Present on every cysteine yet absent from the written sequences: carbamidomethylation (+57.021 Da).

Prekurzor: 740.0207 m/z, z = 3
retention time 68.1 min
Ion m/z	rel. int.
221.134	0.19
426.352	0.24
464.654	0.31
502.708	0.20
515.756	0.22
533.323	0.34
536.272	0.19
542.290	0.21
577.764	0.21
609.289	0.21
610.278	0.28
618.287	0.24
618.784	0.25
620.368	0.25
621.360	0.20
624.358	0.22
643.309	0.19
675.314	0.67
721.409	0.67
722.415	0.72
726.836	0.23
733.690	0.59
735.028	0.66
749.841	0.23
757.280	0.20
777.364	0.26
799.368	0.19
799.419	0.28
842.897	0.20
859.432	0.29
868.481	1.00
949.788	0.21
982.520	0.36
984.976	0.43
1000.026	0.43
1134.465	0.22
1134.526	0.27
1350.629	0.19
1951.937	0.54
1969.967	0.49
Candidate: TFSFDHQTGITNFTSSVSLK picked at isotope +1
Est. probability: 90%
Competing matches: n/a
Molecular formula: C99H149N25O33
Intensity explained: 57%
Cleavages seen: 7 of 19
Species: Chryseobacterium nematophagum
Order not fixed by the main ion series: T1-F2, S3-I10, S16-K20
Ion assignments: y5 (533.32), y6 +S (620.37), y7 +T (721.41), y8 +F (868.48), y9 +N (982.52), y10++ +T (542.29), y18++ (984.98), b10 (1134.53), b11++ +T (618.29), b12++ +N (675.31), b14++ +FT (799.37), b15++ +S (842.90), y16-NH3++ (859.43), y18-NH3 (1951.94), b9-NH3++ (502.71), b11-H2O++ (609.29), p-H2O+++ (733.69), b11++ isotope (618.78), y7 isotope (722.42)

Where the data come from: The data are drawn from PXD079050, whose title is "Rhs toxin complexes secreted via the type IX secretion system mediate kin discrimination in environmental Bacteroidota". Material from Chryseobacterium nematophagum was analysed. The digest was prepared with trypsin. Instrument used: timsTOF HT.